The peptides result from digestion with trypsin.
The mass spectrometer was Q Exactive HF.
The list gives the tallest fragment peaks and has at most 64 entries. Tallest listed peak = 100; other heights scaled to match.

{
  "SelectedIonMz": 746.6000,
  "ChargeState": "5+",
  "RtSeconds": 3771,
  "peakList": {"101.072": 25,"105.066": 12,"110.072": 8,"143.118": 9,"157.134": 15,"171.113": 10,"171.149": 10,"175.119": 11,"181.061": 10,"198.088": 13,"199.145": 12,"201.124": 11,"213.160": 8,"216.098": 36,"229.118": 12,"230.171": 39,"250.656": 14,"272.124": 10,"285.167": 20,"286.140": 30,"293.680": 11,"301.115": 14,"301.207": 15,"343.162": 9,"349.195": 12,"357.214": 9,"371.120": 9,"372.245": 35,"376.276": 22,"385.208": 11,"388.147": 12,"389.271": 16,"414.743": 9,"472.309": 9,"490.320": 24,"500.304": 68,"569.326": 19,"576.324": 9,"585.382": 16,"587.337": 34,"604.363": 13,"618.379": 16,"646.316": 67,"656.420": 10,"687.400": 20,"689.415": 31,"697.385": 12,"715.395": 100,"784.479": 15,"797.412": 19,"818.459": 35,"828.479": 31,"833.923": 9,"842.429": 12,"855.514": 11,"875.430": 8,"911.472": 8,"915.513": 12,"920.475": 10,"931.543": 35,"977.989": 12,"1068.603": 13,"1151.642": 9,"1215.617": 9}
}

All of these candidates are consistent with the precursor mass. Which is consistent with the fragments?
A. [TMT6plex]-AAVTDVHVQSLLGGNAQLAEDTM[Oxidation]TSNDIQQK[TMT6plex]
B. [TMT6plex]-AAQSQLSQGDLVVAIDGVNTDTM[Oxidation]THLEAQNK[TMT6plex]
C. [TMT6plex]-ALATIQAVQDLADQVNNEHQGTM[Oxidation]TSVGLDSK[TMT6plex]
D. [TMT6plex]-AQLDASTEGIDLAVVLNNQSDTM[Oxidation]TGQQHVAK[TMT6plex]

Choice B ([TMT6plex]-AAQSQLSQGDLVVAIDGVNTDTM[Oxidation]THLEAQNK[TMT6plex]). b and y ions matched in the spectrum: 4 for A, 15 for B, 2 for C and 2 for D.

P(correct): 0.90
Matched peaks:
376.28 → y1
490.32 → y2
618.38 → y3
689.42 → y4
818.46 → y5
931.54 → y6
1068.60 → y7
301.21 → b1
372.25 → b2
500.30 → b3
587.34 → b4
715.40 → b5
828.48 → b6
915.51 → b7
1215.62 → b10
1151.64 → y8-H2O
576.32 → y8-H2O²⁺
569.33 → b4-H2O
697.39 → b5-H2O
472.31 → a3
687.40 → a5
143.12 → int(VA-CO)
171.11 → int(VA)
171.15 → int(VV-CO)
198.09 → int(QS-H2O)
199.15 → int(VV)
201.12 → int(LS)
213.16 → int(LV)
216.10 → int(QS)
229.12 → int(DL)
272.12 → int(DGV)
286.14 → int(GDL)
301.12 → int(QGD)
385.21 → int(GDLV)
388.15 → int(SQGD)
101.07 → immonium Q
110.07 → immonium H
230.17 → cleaved tag